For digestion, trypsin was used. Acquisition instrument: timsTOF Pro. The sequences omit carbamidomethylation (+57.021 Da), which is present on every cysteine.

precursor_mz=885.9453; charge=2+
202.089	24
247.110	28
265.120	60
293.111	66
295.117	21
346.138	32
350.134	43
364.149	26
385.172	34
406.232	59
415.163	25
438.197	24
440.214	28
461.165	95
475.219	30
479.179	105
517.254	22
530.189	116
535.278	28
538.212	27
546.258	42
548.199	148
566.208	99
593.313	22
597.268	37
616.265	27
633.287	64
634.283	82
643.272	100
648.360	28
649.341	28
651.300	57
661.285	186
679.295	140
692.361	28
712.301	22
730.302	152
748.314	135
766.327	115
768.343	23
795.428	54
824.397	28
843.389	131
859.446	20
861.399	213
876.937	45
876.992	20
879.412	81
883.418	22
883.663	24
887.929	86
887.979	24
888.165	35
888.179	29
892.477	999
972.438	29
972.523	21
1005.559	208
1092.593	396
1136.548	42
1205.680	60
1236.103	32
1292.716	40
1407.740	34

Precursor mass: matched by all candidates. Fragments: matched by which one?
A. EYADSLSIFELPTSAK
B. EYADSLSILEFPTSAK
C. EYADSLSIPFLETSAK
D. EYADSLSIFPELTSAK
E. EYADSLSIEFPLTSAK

C

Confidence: 0.99
Identified fragments:
mz,ion
406.232,y4
535.278,y5
648.360,y6
795.428,y7
892.477,y8
1005.559,y9
1092.593,y10
1205.680,y11
1292.716,y12
1407.740,y13
293.111,b2
364.149,b3
479.179,b4
566.208,b5
679.295,b6
766.327,b7
879.412,b8
517.254,y5-H2O
346.138,b3-H2O
461.165,b4-H2O
548.199,b5-H2O
661.285,b6-H2O
748.314,b7-H2O
861.399,b8-H2O
265.120,a2
538.212,a5
651.300,a6
876.937,prec-H2O^2
350.134,int YAD